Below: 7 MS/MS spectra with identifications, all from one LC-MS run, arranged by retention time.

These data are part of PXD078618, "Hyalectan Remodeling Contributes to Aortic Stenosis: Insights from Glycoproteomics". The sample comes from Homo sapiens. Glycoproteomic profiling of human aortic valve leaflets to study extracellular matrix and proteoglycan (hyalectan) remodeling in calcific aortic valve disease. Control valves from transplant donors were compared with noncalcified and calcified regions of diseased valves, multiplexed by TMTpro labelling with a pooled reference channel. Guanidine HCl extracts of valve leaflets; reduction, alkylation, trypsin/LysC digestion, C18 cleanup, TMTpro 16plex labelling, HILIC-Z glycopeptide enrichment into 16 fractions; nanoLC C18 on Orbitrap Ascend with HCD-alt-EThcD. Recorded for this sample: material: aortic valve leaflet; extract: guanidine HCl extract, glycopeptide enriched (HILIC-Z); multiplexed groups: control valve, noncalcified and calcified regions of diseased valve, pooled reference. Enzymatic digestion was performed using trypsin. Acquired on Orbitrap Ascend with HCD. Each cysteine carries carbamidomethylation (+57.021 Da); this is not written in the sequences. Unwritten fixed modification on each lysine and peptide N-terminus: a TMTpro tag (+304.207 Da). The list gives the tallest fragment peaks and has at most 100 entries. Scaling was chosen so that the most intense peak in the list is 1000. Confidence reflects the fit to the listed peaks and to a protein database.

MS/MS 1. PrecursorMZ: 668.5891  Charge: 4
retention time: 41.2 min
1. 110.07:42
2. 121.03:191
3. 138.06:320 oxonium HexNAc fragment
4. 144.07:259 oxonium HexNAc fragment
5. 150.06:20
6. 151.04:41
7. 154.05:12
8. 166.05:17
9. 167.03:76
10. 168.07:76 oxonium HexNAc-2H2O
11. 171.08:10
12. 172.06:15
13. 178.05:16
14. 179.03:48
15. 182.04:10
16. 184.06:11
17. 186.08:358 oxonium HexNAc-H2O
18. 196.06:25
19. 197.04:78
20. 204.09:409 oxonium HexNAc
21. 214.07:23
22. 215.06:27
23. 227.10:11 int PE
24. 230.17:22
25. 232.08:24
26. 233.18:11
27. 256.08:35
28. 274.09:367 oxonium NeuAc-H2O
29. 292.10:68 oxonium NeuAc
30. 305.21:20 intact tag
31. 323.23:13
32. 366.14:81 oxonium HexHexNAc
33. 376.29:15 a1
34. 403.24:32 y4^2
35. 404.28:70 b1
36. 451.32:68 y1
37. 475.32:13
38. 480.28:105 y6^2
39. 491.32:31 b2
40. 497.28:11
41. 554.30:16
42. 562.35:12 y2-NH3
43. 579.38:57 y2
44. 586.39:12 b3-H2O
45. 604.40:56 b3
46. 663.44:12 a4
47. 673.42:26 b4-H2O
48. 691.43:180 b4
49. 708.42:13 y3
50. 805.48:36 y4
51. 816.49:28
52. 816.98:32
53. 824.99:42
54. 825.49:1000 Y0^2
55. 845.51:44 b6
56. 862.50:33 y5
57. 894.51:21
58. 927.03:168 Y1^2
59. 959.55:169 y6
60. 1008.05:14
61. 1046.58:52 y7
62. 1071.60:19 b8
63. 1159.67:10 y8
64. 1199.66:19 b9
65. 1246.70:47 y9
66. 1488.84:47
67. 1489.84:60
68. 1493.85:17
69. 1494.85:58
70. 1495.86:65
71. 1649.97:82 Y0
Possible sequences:
1) VSLSPGPEQK plus O-linked sugar of composition HexNAc2Hex2NeuAc1 (+1021.360 Da), site not determined	very likely, 90%
Precursor neutral mass: 2670.327 Da

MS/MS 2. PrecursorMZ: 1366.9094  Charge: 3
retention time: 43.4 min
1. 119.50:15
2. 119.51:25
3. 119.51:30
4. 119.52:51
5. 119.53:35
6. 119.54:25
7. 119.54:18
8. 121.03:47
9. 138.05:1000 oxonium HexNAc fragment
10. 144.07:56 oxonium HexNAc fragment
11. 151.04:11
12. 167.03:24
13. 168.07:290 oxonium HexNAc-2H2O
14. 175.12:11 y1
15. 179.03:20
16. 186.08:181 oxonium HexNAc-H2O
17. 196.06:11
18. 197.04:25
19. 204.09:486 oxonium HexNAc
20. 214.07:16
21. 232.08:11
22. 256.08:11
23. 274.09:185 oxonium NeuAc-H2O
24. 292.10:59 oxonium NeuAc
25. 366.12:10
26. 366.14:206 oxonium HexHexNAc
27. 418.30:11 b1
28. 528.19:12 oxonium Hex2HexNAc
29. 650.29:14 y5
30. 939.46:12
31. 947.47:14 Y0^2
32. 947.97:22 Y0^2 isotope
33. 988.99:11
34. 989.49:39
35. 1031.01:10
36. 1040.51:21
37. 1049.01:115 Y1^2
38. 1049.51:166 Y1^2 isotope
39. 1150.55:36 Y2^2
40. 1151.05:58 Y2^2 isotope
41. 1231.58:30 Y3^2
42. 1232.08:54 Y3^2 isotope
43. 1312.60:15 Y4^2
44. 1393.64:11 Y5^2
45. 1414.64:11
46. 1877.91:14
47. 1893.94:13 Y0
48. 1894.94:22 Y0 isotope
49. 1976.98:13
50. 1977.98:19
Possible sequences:
1) LQNNENN(HexNAc4Hex5NeuAc2)ISCVER	very likely, 90%
Mods: an N-glycan of composition HexNAc4Hex5NeuAc2 on N7 | Molecular formula: C154[13C]7H265N29[15N]2O89S | Precursor neutral mass: 4097.706 Da

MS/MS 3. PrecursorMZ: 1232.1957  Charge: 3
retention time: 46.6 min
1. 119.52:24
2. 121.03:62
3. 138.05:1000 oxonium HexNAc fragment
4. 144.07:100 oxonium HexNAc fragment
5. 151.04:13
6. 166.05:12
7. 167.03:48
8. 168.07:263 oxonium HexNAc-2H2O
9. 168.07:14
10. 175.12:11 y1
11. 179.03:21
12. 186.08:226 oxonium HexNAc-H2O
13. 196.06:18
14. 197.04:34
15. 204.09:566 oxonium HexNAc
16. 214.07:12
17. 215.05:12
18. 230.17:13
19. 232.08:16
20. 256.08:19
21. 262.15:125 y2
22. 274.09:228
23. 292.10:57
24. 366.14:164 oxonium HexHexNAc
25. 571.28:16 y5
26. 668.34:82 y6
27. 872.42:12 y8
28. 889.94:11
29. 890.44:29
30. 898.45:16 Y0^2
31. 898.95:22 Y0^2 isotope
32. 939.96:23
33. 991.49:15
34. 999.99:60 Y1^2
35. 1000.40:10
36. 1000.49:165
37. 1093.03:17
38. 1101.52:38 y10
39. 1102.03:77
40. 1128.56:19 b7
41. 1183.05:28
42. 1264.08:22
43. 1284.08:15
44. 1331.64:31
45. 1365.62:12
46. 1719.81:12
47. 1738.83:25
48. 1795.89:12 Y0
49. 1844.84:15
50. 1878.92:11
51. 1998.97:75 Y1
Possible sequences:
1) FENQTGFPPPDSR with an N-glycan of about 1899 Da, composition not settled	very likely, 90%
Precursor neutral mass: 3693.565 Da

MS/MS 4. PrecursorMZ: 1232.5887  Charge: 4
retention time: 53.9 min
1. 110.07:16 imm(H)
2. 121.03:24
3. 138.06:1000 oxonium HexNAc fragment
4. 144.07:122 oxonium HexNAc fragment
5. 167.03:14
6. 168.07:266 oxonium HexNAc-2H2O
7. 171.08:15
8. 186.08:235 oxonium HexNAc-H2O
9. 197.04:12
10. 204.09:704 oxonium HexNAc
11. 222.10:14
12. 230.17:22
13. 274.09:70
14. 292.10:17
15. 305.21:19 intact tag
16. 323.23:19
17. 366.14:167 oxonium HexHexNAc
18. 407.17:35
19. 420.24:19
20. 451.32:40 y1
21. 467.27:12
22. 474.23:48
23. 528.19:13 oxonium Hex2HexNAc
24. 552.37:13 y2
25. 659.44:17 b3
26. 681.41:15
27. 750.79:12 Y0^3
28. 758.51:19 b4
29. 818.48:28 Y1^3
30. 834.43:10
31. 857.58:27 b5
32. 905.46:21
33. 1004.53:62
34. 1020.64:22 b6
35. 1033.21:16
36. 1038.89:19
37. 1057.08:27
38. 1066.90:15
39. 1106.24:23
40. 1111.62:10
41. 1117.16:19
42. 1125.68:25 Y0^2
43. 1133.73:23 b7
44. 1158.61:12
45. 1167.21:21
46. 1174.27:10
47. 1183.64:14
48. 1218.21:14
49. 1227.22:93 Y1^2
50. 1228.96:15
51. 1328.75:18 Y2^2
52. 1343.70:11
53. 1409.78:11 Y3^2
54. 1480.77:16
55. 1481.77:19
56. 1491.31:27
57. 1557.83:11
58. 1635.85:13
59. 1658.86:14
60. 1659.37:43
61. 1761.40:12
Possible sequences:
1) LLQVVYLHSNNITK carrying about 2677 Da of N-glycan of unsettled composition	very likely, 90%
Precursor neutral mass: 4926.326 Da

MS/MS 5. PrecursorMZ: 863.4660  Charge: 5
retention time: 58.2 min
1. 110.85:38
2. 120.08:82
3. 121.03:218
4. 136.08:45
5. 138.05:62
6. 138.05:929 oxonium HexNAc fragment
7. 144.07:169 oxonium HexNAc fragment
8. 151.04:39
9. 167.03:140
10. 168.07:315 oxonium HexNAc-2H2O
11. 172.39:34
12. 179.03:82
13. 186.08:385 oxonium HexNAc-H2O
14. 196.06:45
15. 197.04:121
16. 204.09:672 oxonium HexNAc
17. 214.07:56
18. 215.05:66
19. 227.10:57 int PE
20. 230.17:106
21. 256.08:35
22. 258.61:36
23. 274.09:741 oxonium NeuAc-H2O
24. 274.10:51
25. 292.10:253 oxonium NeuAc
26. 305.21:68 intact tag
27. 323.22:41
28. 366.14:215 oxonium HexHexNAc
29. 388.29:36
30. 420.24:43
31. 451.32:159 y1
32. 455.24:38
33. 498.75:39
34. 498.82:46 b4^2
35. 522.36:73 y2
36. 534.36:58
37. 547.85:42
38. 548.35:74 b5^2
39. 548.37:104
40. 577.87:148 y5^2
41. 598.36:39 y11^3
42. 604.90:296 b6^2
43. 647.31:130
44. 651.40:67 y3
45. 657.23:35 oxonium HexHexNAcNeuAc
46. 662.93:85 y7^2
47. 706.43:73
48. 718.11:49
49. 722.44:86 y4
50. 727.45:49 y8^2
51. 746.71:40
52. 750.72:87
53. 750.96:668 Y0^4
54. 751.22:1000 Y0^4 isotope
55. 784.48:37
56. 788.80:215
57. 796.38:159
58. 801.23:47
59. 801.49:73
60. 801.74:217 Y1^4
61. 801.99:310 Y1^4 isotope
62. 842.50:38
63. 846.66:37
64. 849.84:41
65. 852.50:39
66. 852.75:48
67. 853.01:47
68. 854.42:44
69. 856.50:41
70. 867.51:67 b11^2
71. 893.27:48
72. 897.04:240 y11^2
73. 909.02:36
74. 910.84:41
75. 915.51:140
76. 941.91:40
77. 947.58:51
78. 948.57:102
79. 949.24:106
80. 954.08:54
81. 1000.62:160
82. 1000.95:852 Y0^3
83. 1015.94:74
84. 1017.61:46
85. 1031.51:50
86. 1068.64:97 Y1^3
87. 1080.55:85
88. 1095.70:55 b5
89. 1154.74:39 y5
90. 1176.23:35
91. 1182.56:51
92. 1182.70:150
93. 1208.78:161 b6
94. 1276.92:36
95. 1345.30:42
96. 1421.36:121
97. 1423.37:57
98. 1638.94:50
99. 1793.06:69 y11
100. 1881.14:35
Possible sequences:
1) KSATVIPEIEGIKAEAK with O-linked sugar of composition HexNAc2Hex2NeuAc2 (+1312.455 Da) (unlocalised)	very likely, 90%
Precursor neutral mass: 4312.294 Da

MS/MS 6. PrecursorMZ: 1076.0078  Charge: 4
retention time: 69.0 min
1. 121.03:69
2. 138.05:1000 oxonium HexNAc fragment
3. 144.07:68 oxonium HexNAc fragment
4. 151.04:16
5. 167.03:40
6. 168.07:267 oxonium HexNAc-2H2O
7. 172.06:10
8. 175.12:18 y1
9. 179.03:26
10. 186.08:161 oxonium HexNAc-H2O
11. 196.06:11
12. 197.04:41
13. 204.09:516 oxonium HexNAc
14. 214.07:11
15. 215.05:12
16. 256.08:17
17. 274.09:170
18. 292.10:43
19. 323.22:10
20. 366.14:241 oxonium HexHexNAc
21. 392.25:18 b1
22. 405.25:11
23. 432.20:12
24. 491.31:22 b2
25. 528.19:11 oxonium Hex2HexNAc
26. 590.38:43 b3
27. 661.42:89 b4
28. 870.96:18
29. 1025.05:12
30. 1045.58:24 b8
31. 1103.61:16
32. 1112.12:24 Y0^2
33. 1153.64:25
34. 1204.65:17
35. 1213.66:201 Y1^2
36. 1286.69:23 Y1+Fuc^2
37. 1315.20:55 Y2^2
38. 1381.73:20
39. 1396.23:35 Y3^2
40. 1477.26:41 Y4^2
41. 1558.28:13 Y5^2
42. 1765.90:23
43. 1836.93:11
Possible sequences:
1) SVVAPATDGGLNLTSTFLR plus an N-glycan near 2077 Da; its composition is open, taking the precursor as the M+1 isotope peak	very likely, 90%
Precursor neutral mass: 4300.002 Da

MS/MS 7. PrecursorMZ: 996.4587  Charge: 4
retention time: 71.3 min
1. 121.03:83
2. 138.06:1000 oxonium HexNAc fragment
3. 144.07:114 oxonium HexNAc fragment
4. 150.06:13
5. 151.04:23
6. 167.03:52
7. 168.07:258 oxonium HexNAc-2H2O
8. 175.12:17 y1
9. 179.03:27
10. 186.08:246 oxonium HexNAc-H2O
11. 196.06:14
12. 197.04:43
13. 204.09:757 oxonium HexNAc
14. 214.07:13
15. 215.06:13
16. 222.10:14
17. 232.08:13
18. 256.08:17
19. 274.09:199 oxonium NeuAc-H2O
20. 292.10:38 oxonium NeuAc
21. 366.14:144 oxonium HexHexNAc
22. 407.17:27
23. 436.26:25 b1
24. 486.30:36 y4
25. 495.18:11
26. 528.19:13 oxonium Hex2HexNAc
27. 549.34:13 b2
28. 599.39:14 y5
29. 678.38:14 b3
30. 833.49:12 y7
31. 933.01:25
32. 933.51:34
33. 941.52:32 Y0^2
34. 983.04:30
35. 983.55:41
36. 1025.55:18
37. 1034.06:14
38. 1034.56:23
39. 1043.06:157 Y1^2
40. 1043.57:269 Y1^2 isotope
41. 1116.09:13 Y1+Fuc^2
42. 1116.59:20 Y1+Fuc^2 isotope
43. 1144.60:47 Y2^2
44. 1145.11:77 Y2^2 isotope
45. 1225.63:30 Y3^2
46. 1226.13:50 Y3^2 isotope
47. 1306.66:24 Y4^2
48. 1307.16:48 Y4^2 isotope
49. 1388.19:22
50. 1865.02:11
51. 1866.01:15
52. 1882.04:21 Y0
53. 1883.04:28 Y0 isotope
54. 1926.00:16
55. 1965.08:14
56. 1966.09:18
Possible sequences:
1) MIEN(HexNAc5Hex4Fuc1NeuAc1)GSLSFLPTLR	very likely, 90%
Mods: an N-glycan of composition HexNAc5Hex4Fuc1NeuAc1 on N4 | Molecular formula: C159[13C]7H273N25[15N]2O81S | Precursor neutral mass: 3981.806 Da